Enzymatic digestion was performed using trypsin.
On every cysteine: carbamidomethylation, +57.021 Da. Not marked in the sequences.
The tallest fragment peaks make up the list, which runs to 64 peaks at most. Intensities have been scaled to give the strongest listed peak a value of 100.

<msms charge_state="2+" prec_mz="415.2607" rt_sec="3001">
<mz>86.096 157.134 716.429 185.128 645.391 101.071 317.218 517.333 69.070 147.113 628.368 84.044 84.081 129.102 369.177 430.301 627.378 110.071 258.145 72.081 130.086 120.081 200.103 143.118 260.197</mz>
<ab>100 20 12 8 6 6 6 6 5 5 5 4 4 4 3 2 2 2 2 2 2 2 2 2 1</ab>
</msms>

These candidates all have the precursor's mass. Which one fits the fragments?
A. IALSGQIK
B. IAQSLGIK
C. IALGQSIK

Option B. Matching b and y ions: 5 for A, 8 for B and 5 for C.

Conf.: near certain, 99%
Fragment ions: 84.044 [Q-NH3 immonium], 84.081 [K-NH3 immonium], 86.096 [L/I immonium], 101.071 [Q immonium], 129.102 [y(1)-H2O], 130.086 [y(1)-NH3], 147.113 [y(1)], 157.134 [a(2)], 185.128 [b(2)], 200.103 [internal AQ], 258.145 [internal SLG], 260.197 [y(2)], 317.218 [y(3)], 430.301 [y(4)], 517.333 [y(5)], 627.378 [y(6)-H2O], 628.368 [y(6)-NH3], 645.391 [y(6)], 716.429 [y(7)]